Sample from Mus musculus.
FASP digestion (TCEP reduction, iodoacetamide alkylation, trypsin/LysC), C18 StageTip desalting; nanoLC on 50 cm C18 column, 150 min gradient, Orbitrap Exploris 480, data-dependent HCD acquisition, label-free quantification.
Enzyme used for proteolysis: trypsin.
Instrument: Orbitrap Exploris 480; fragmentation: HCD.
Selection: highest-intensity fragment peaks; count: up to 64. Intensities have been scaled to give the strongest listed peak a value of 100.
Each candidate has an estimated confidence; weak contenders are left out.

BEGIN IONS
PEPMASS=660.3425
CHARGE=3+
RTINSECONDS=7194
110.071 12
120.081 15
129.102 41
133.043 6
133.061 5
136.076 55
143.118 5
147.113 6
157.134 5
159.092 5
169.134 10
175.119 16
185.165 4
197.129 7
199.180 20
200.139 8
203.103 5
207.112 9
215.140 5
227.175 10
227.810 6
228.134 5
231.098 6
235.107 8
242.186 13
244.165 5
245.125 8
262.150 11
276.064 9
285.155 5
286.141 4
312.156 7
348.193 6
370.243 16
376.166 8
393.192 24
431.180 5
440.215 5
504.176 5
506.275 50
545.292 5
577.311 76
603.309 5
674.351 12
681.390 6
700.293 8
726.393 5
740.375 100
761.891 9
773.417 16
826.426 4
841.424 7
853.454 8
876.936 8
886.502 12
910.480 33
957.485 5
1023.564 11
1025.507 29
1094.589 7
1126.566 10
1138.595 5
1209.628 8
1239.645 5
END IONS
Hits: {"LKQPVDC[Carbamidomethyl]LDGLYALMSR": "very strong, 99%"}
PTMs: carbamidomethylation on C7; Chemical formula: C86H143N23O26S2; Calculated monoisotopic mass: 1978.0016 Da; Mass error: +2.1 ppm; Intensity explained: 67%; Backbone bonds with an ion: 13 of 16; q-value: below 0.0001
Fragment ions:
m/z 133.043: immonium C(cam)
m/z 136.076: immonium Y
m/z 169.134: internal PV-CO
m/z 175.119: y1
m/z 197.129: internal PV
m/z 207.112: internal YA-CO
m/z 235.107: internal YA
m/z 242.186: b2
m/z 245.125: y2-NH3
m/z 262.150: y2
m/z 276.064: internal DC[Carbamidomethyl]
m/z 286.141: internal LDG
m/z 312.156: internal PVD
m/z 348.193: internal LYA
m/z 370.243: b3
m/z 376.166: y3-NH3
m/z 393.192: y3
m/z 440.215: internal QPVD
m/z 504.176: internal DC[Carbamidomethyl]LD
m/z 506.275: y4
m/z 577.311: y5
m/z 681.390: b6
m/z 700.293: internal PVDC[Carbamidomethyl]LD
m/z 740.375: y6
m/z 841.424: b7
m/z 853.454: y7
m/z 910.480: y8
m/z 1025.507: y9
m/z 1126.566: b10
m/z 1138.595: y10
m/z 1239.645: b11
Probably mixed in: ILTEAEIDAHLVALAERD, 3+, precursor 660.35. Ions: b2 227.175, y5 603.309, y7 773.417, y8 886.502, y10 1094.589, y11 1209.628